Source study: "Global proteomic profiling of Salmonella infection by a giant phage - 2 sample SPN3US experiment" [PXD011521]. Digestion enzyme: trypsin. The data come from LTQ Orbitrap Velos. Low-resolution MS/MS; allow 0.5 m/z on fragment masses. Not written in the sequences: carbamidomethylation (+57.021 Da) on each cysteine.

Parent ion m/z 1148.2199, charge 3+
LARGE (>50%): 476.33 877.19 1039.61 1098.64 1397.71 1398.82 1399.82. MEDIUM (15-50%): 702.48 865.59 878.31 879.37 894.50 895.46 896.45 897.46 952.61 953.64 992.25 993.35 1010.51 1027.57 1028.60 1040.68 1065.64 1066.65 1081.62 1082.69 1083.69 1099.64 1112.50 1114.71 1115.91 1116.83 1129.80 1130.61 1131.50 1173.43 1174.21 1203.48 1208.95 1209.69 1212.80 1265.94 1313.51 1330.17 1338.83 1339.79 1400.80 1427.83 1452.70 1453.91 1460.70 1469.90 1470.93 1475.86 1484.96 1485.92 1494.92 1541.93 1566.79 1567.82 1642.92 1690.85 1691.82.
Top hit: GGLNLSNEELANTFTEWNNGELSSYLIDITK
Estimated confidence: very strong
Other contenders: none close
Mods: none; Elemental formula: C151H232N38O54; Theoretical neutral mass: 3441.6576 Da; Precursor mass error: -5.7 ppm; Backbone bonds with an ion: 17 of 30; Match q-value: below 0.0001; Precursor neutral mass: 3441.638 Da
Assigned peaks:
476.33  y4
702.48  y6
865.59  y7
877.19  y15²⁺
897.46  b9-NH3
952.61  y8
953.64  y8 isotope
992.25  y17²⁺
1010.51  b10-NH3
1027.57  b10
1028.60  b10 isotope
1039.61  y9
1040.68  y9 isotope
1065.64  y18²⁺
1081.62  b20²⁺ or b11-NH3
1098.64  b11
1099.64  b11 isotope
1115.91  y19²⁺
1173.43  y20²⁺
1208.95  y21²⁺
1338.83  y12
1339.79  y12 isotope
1427.83  b26²⁺
1452.70  y13
1460.70  b14
1494.92  y26²⁺
1541.93  b28²⁺
1566.79  y14
1567.82  y14 isotope
1690.85  b16
1691.82  b16 isotope